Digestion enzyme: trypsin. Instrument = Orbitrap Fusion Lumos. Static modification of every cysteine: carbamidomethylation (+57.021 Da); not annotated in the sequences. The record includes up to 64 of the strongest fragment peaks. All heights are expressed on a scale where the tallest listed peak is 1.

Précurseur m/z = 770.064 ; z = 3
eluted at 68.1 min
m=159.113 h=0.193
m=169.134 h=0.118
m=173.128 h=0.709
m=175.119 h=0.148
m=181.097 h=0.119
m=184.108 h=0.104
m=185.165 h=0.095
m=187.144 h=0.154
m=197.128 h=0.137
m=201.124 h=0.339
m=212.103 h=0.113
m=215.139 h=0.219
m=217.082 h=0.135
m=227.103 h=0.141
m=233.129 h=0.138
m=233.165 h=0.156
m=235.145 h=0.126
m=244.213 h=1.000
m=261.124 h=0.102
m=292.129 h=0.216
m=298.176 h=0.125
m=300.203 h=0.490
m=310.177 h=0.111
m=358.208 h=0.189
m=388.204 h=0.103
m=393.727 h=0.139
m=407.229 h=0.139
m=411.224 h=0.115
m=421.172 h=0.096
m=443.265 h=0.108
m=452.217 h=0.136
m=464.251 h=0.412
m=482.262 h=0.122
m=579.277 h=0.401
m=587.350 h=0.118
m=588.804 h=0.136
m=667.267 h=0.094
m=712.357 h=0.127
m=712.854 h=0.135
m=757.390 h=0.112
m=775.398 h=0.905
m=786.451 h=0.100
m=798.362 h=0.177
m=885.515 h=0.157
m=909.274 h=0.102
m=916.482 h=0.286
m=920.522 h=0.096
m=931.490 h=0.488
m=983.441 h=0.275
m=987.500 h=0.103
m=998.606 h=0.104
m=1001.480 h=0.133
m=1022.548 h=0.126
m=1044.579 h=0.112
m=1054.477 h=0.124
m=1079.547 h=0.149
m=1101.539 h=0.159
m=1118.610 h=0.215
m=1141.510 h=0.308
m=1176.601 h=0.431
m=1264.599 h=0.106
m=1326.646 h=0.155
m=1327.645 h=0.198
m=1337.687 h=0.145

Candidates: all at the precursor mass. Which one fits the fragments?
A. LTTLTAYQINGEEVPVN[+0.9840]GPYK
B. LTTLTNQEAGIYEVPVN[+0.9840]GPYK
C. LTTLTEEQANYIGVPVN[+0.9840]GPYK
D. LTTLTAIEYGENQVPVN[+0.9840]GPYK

LTTLTEEQANYIGVPVN[+0.9840]GPYK, choice C.

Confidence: firm
Assigned peaks: 775.398: y7, 931.490: y9, 464.251: y4, 579.277: y5, 215.139: b2, 1101.539: b10, 187.144: a2, 407.229: y3, 197.128: b2-H2O, 298.176: b3-H2O, 411.224: int(VPVN[+0.9840]), 1044.579: y10, 310.177: y2, 1264.599: b11, 388.204: y7++, 987.500: b9